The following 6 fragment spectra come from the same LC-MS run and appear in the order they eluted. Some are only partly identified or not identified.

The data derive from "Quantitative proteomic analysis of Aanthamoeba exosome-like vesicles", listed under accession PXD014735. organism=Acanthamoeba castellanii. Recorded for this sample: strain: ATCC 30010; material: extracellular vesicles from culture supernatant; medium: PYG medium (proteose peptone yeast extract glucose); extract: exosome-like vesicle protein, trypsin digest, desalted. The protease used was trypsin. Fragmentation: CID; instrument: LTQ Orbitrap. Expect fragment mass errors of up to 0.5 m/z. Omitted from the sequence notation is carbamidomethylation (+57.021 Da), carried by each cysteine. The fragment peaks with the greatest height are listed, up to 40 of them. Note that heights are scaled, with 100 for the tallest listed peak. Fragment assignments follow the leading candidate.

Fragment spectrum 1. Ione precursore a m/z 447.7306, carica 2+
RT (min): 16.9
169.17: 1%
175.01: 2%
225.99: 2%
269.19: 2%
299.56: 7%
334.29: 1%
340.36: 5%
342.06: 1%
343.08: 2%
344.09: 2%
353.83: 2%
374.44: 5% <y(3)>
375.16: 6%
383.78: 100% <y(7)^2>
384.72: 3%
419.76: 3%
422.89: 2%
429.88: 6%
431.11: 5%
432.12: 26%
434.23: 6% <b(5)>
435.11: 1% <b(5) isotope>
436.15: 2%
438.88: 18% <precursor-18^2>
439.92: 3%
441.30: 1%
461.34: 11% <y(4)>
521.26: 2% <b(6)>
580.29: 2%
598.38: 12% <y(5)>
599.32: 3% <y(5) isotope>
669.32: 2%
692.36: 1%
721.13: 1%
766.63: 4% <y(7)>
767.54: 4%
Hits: {"GAPAHSAQR": 0.99}
Theoretical neutral mass: 893.4468 Da
Measured neutral mass: 893.447 Da

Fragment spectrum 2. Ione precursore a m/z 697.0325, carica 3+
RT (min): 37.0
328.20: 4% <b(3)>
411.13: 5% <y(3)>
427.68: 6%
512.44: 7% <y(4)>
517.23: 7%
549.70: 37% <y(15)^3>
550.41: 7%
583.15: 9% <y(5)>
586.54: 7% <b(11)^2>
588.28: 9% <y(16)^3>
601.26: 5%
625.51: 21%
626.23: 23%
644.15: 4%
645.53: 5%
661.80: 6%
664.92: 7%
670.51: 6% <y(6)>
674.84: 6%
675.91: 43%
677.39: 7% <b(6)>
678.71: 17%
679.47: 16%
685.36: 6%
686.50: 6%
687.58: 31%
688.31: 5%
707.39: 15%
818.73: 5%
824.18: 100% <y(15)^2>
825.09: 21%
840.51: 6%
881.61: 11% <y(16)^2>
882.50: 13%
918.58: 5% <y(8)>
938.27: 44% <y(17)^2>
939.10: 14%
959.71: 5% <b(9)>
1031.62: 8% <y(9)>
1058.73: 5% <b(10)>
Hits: {"TLLDPHPNAVITM(ox)SATVHR": 0.99}
Theoretical neutral mass: 2088.0786 Da
Measured neutral mass: 2088.076 Da

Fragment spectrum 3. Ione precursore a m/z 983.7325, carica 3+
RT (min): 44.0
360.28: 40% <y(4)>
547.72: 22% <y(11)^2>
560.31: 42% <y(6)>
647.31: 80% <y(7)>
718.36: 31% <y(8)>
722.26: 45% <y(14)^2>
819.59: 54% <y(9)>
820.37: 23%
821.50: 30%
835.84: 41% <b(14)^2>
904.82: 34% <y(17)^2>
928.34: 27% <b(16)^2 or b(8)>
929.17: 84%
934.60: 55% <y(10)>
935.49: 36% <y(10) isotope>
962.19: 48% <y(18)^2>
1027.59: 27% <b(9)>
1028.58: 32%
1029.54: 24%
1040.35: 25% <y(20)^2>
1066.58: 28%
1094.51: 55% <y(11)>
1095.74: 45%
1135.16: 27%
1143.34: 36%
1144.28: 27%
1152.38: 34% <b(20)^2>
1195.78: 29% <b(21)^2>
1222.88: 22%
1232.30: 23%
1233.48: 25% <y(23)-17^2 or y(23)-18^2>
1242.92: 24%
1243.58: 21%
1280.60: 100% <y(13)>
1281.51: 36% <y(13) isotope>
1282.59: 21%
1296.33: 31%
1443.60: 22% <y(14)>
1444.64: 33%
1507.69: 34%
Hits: {"LDHTPCFGVDCGFYGECDTASAEAGGR": 0.99}
Theoretical neutral mass: 2948.1800 Da
Measured neutral mass: 2948.176 Da

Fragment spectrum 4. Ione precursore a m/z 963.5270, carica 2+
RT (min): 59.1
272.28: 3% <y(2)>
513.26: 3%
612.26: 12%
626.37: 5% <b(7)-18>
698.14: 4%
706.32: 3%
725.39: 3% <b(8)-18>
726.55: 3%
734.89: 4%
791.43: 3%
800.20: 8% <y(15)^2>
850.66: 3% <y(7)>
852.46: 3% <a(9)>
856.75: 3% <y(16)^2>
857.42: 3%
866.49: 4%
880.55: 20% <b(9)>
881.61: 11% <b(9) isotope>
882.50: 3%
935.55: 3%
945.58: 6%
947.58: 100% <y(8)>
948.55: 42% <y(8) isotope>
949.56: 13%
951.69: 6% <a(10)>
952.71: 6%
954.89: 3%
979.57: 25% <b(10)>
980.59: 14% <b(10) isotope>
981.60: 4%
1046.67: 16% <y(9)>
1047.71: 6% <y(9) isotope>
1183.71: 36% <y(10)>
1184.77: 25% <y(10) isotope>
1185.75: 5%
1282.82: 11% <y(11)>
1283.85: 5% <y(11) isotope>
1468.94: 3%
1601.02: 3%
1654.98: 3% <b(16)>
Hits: {"ITIMGGAVHVPGNLFFPR": 0.99}
Theoretical neutral mass: 1925.0346 Da
Measured neutral mass: 1925.039 Da

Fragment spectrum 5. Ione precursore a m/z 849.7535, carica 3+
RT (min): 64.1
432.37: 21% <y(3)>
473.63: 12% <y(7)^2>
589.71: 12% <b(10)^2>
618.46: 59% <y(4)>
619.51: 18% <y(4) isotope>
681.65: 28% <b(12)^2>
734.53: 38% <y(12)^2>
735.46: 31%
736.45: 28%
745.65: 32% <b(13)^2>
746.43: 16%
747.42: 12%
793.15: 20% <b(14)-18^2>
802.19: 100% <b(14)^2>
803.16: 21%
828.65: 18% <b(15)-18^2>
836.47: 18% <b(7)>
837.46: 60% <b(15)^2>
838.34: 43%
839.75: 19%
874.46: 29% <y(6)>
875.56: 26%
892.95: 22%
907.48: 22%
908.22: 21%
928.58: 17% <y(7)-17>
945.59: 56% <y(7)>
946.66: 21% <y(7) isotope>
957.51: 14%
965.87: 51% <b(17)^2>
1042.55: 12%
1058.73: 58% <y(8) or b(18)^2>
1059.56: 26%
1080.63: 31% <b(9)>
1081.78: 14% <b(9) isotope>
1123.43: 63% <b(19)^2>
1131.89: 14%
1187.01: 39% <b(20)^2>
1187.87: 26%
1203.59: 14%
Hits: {"HFDTAYTPFPLAQIAQQWEQR": 0.99}
Theoretical neutral mass: 2546.2343 Da
Measured neutral mass: 2546.239 Da

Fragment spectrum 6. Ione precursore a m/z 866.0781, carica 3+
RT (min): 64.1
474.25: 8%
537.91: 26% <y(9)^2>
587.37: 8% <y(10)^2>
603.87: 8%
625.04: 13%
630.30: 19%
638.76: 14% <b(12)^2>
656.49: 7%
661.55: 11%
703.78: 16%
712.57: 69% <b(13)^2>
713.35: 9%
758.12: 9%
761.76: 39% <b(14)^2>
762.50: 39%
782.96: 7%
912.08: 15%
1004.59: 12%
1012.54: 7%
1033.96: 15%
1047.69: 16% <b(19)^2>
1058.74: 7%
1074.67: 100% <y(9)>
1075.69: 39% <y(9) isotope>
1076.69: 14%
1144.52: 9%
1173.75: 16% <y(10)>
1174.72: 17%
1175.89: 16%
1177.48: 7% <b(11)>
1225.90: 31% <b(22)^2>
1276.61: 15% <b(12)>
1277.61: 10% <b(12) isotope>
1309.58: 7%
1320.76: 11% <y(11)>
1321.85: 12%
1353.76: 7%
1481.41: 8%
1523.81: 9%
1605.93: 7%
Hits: {"DSNLCNAQCGGVFVPFDIVNELK": 0.60}
Measured neutral mass: 2595.212 Da